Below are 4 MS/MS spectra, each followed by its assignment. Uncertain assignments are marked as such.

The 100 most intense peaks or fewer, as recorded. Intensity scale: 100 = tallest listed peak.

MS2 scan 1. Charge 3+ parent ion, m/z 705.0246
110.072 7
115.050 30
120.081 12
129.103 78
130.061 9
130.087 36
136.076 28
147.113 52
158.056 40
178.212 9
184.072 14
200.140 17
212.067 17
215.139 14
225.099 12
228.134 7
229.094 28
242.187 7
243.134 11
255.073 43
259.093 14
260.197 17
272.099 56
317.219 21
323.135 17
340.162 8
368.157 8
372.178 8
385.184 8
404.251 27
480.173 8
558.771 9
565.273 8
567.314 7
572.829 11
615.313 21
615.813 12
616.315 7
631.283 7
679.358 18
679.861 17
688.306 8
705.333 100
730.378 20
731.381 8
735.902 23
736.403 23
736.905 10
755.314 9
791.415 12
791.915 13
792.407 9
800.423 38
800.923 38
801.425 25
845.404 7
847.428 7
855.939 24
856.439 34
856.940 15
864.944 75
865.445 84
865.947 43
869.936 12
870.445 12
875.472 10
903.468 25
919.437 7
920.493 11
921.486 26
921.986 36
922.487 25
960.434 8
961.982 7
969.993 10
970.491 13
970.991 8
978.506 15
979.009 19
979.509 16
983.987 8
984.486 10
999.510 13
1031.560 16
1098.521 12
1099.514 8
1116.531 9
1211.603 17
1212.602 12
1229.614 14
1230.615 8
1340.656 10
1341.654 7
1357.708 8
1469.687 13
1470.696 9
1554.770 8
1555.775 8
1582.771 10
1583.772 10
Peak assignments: 129.103 [y1-H2O]; 130.087 [y1-NH3]; 136.076 [immonium Y]; 147.113 [y1]; 200.140 [internal NL-CO]; 215.139 [internal LE-CO]; 228.134 [internal NL]; 242.187 [y2-H2O]; 243.134 [internal LE]; 259.093 [internal EE]; 260.197 [y2]; 317.219 [y3]; 372.178 [internal LEE]; 404.251 [y4]; 558.771 [y9++]; 567.314 [y5]; 615.313 [y10++]; 615.813 [y10++ iso1]; 616.315 [y10++ iso2]; 679.358 [y11++]; 679.861 [y11++ iso1]; 730.378 [y6]; 731.381 [y6 iso1]; 735.902 [y12++]; 736.403 [y12++ iso1]; 736.905 [y12++ iso2]; 791.415 [y13-H2O++]; 791.915 [y13-NH3++]; 792.407 [y13-NH3++ iso1]; 800.423 [y13++]; 800.923 [y13++ iso1]; 801.425 [y13++ iso2]; 845.404 [y7]; 855.939 [y14-H2O++]; 856.439 [y14-NH3++]; 856.940 [y14-NH3++ iso1]; 864.944 [y14++]; 865.445 [y14++ iso1]; 865.947 [y14++ iso2]; 921.486 [y15++]; 921.986 [y15++ iso1]; 922.487 [y15++ iso2]; 960.434 [y8]; 969.993 [y16-NH3++]; 970.491 [y16-NH3++ iso1]; 970.991 [y16-NH3++ iso2]; 978.506 [y16++]; 979.009 [y16++ iso1]; 979.509 [y16++ iso2]; 1098.521 [y9-H2O]; 1099.514 [y9-H2O iso1]; 1116.531 [y9]; 1211.603 [y10-H2O]; 1212.602 [y10-H2O iso1]; 1229.614 [y10]; 1230.615 [y10 iso1]; 1357.708 [y11]
First choice: [Acetyl]-N[Deamidated]NLEEIKIRDDYYSGLK [0.65] or [Acetyl]-NN[Deamidated]LEEIKIRDDYYSGLK [0.30]
Localization is not certain.

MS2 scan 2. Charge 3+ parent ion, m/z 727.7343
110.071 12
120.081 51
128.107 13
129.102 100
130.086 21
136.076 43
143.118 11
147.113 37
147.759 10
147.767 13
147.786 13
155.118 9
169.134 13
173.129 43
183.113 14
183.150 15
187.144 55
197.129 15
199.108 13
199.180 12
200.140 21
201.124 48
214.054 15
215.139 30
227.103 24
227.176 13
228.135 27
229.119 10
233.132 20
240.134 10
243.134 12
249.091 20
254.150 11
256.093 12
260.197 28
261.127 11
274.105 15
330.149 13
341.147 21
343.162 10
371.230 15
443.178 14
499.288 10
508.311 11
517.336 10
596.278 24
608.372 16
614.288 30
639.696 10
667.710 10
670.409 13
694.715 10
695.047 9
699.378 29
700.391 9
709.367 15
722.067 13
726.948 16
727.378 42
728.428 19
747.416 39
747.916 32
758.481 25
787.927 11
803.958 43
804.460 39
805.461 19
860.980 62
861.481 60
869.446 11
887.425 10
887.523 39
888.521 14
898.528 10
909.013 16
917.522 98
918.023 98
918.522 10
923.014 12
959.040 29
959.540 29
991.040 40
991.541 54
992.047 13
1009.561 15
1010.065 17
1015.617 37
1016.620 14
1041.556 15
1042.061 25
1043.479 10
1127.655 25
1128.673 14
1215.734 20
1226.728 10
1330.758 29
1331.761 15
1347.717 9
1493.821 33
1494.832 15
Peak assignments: 129.102 [y1-H2O]; 130.086 [y1-NH3]; 136.076 [immonium Y]; 147.113 [y1]; 173.129 [a2]; 183.113 [b2-H2O]; 200.140 [internal LN-CO]; 201.124 [b2]; 215.139 [internal EL-CO]; 228.135 [internal LN]; 233.132 [internal M[Oxidation]L-CO]; 243.134 [internal EL]; 249.091 [internal TM[Oxidation]]; 260.197 [y2]; 261.127 [internal M[Oxidation]L]; 330.149 [b3-H2O]; 371.230 [y3-H2O]; 508.311 [y9++]; 517.336 [y4]; 608.372 [y11++]; 694.715 [y18+++]; 695.047 [y18+++ iso1]; 747.416 [y13++]; 747.916 [y13++ iso1]; 758.481 [y7]; 803.958 [y14++]; 804.460 [y14++ iso1]; 860.980 [y15++]; 861.481 [y15++ iso1]; 887.523 [y8]; 888.521 [y8 iso1]; 909.013 [y16-NH3++]; 917.522 [y16++]; 918.023 [y16++ iso1]; 918.522 [y16++ iso2]; 959.040 [y17-CH4SO++]; 959.540 [y17-CH4SO++ iso1]; 991.040 [y17++]; 991.541 [y17++ iso1]; 992.047 [y17++ iso2]; 1009.561 [y18-CH4SO++]; 1010.065 [y18-CH4SO++ iso1]; 1015.617 [y9]; 1016.620 [y9 iso1]; 1041.556 [y18++]; 1042.061 [y18++ iso1]; 1215.734 [y11]; 1330.758 [y12]; 1331.761 [y12 iso1]; 1493.821 [y13]; 1494.832 [y13 iso1]
First choice: VTM[Oxidation]LNLYDSIKEGALKELK [0.99]
Calculated mass: 2180.1763 Da; Precursor mass error: +2.2 ppm; Order taken from the database: S9-I10, G13-L15, K16-E17

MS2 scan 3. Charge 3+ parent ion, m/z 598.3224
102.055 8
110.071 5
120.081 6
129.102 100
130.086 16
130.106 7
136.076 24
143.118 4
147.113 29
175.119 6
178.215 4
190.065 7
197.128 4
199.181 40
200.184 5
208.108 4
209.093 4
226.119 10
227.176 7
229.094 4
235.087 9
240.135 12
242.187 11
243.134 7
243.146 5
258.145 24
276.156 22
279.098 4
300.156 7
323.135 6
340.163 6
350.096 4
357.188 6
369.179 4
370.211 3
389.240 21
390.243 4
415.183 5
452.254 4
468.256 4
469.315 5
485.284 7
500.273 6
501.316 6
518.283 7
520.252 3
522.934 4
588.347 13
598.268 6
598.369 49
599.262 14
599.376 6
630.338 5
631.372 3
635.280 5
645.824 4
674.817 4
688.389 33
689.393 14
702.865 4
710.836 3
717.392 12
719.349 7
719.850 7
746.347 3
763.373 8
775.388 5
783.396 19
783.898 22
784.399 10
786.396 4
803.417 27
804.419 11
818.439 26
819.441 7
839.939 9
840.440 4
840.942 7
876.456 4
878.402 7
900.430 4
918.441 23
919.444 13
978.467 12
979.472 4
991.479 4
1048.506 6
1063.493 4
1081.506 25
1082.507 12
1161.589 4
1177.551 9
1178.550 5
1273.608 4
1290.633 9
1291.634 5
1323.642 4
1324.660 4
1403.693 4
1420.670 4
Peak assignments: 102.055 [immonium E]; 129.102 [y1-H2O]; 130.086 [y1-NH3]; 130.106 [y1-H2O iso1]; 136.076 [immonium Y]; 147.113 [y1]; 199.181 [a2]; 200.184 [a2 iso1]; 227.176 [b2]; 229.094 [internal NN]; 242.187 [internal LK]; 243.134 [internal IE]; 243.146 [internal KN]; 258.145 [y2-H2O]; 276.156 [y2]; 279.098 [internal YD]; 300.156 [internal GIE]; 357.188 [internal KNN]; 389.240 [y3]; 390.243 [y3 iso1]; 415.183 [internal N[Deamidated]GIE]; 469.315 [b4]; 485.284 [internal KNNK]; 500.273 [y4-H2O]; 518.283 [y4]; 520.252 [internal NNKY]; 631.372 [y5]; 688.389 [y6]; 689.393 [y6 iso1]; 710.836 [y12-NH3++]; 719.349 [y12++]; 719.850 [y12++ iso1]; 783.396 [y13++]; 783.898 [y13++ iso1]; 784.399 [y13++ iso2]; 786.396 [y7-NH3]; 803.417 [y7]; 804.419 [y7 iso1]; 839.939 [y14++]; 840.440 [y14++ iso1]; 840.942 [y14++ iso2]; 900.430 [y8-H2O]; 918.441 [y8]; 919.444 [y8 iso1]; 1063.493 [y9-H2O]; 1081.506 [y9]; 1082.507 [y9 iso1]; 1161.589 [b10]; 1323.642 [y11]; 1324.660 [y11 iso1]; 1420.670 [y12-NH3]
First choice: ILKNNKYDN[Deamidated]GIEIEK isolated at M+1 [0.99]
Calculated mass: 1790.9414 Da; Order taken from the database: N5-K6

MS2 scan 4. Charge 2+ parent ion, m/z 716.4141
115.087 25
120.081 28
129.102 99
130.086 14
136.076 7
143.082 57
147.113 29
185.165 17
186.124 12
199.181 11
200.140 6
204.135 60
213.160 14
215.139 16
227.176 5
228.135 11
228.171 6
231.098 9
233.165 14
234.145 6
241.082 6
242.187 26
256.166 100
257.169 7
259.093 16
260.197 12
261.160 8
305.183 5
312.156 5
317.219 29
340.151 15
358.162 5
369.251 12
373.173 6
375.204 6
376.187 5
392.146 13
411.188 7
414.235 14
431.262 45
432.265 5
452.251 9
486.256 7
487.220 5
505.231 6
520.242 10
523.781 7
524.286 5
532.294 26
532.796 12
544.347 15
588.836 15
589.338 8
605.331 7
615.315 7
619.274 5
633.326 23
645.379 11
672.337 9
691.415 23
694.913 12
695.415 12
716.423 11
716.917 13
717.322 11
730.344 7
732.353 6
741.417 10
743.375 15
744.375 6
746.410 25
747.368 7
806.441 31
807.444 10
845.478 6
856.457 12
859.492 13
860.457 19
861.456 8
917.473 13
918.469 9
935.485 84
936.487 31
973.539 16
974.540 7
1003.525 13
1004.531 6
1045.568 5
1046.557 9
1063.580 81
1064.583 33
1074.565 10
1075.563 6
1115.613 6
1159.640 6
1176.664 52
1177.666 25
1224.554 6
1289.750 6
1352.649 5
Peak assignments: 120.081 [immonium F]; 129.102 [y1-H2O]; 130.086 [y1-NH3]; 147.113 [y1]; 186.124 [y2-H2O]; 200.140 [internal IN-CO]; 204.135 [y2]; 227.176 [a2]; 228.135 [internal IN]; 233.165 [internal FI-CO]; 242.187 [internal LK]; 261.160 [internal FI]; 317.219 [y3]; 373.173 [internal KED]; 375.204 [internal FIN]; 376.187 [internal DFI]; 392.146 [internal EDF]; 414.235 [y4-NH3]; 431.262 [y4]; 432.265 [y4 iso1]; 486.256 [internal LKED]; 505.231 [internal EDFI]; 520.242 [internal KEDF]; 523.781 [y9-NH3++]; 524.286 [y9-NH3++ iso1]; 532.294 [y9++]; 532.796 [y9++ iso1]; 544.347 [y5]; 588.836 [y10++]; 589.338 [y10++ iso1]; 645.379 [y11++]; 691.415 [y6]; 806.441 [y7]; 807.444 [y7 iso1]; 917.473 [y8-H2O]; 918.469 [y8-H2O iso1]; 935.485 [y8]; 936.487 [y8 iso1]; 1045.568 [y9-H2O]; 1046.557 [y9-NH3]; 1063.580 [y9]; 1064.583 [y9 iso1]; 1159.640 [y10-NH3]; 1176.664 [y10]; 1177.666 [y10 iso1]; 1289.750 [y11]
First choice: [Acetyl]-VILKEDFINLGK isolated at M+1 [0.99]
Calculated mass: 1429.8181 Da; Order taken from the database: none

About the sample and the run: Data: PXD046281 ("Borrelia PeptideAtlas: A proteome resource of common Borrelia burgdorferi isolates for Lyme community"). The sample derives from Borreliella burgdorferi. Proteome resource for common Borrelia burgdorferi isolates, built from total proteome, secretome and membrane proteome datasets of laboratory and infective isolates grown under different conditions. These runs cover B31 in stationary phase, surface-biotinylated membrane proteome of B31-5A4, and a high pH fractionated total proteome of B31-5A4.